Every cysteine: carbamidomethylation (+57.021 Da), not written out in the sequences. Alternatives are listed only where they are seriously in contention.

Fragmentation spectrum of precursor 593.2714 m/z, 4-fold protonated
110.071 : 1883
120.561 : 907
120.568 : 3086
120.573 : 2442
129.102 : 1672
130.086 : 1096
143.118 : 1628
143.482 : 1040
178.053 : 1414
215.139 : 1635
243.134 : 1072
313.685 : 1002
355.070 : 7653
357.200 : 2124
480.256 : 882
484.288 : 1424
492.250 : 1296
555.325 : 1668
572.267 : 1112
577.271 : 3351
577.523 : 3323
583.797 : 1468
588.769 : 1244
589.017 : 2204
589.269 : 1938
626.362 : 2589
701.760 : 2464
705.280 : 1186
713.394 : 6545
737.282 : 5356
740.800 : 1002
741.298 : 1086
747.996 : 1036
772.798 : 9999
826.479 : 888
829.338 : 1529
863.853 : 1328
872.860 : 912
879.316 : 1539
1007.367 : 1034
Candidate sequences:
1) M[Oxidation]EESRDDQHEEAALSAAHLSK | strong
Mods: oxidation on M1; Elemental formula: C95H152N30O39S; Monoisotopic mass: 2369.0554 Da; Intensity explained: 66%; Backbone bonds with an ion: 9 of 20; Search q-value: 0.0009; From protein: Mitotic chromosome and X-chromosome-associated protein mix-1 (mix-1, Q09591); Organism: Caenorhabditis elegans; Residues whose order the peaks leave open: M1-D7, H9-E11, H18-K21
Interpreted peaks:
m/z 772.798: b13(2+)
m/z 713.394: y7
m/z 737.282: b12(2+)
m/z 577.271: precursor-CH4SO(4+)
m/z 577.523: precursor-CH4SO(4+) isotope
m/z 626.362: y6
m/z 701.760: b11(2+)
m/z 589.017: precursor-NH3(4+)
m/z 357.200: y7(2+)
m/z 589.269: precursor-NH3(4+) isotope
m/z 110.071: immonium H
m/z 129.102: y1-H2O
m/z 555.325: y5
m/z 879.316: b7
m/z 829.338: b14(2+)
m/z 484.288: y4
m/z 863.853: b15-H2O(2+)
m/z 588.769: precursor-H2O(4+)
m/z 130.086: y1-NH3
m/z 1007.367: b8
m/z 313.685: y6(2+)
m/z 872.860: b15(2+)
m/z 826.479: y8

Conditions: Organism: Caenorhabditis elegans. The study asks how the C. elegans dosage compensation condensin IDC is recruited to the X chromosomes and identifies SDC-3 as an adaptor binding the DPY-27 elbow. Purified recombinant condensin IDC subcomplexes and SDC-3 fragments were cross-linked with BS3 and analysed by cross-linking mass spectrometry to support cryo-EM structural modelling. Recorded for this sample: treatment: BS3 cross-linking; dose: 0.5 mM BS3; extract: in-gel trypsin digest of cross-linked bands. The enzyme used for digestion was trypsin. Data acquired on Orbitrap Ascend.